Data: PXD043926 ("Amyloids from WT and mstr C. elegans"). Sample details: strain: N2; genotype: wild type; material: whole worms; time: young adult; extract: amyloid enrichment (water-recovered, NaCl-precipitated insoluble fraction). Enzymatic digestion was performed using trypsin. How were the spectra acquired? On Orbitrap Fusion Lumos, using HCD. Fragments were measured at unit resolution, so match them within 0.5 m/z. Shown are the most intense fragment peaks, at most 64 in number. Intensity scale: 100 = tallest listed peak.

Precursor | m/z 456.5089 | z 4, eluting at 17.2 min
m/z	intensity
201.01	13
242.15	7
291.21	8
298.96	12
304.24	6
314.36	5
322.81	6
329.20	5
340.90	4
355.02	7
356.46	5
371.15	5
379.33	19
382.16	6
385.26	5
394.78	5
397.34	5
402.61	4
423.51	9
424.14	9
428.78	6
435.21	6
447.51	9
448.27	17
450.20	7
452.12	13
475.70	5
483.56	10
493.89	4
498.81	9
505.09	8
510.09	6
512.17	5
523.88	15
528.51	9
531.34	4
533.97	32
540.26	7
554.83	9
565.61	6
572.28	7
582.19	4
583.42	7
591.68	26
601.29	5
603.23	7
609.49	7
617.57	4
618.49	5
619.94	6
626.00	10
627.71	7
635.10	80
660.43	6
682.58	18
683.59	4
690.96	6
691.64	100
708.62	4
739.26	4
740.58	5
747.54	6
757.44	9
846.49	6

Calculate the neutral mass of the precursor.
(m/z − 1.00728) × 4 = 1822.006 Da.

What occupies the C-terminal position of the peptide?
It is arginine (R).

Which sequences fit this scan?
1. LKSILSDTAHPESLRR (0.99)

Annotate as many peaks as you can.
b2	242.15
b3	329.20
b7++ or y6++	379.33
parent-H2O++++	452.12
y8++	483.56
y4	531.34
y9++ or b10++	533.97
y10++	591.68
y11-H2O++	626.00
y11++	635.10
y5	660.43
y12++	691.64
y6 or b7	757.44

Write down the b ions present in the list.
b2 and b3.

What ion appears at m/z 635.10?
The annotation at m/z 635.10 is y11++, which stands for the last 11 residues (SDTAHPESLRR), charge 2+.

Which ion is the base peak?
m/z 691.64: y12++, the last 12 residues (LSDTAHPESLRR), charge 2+.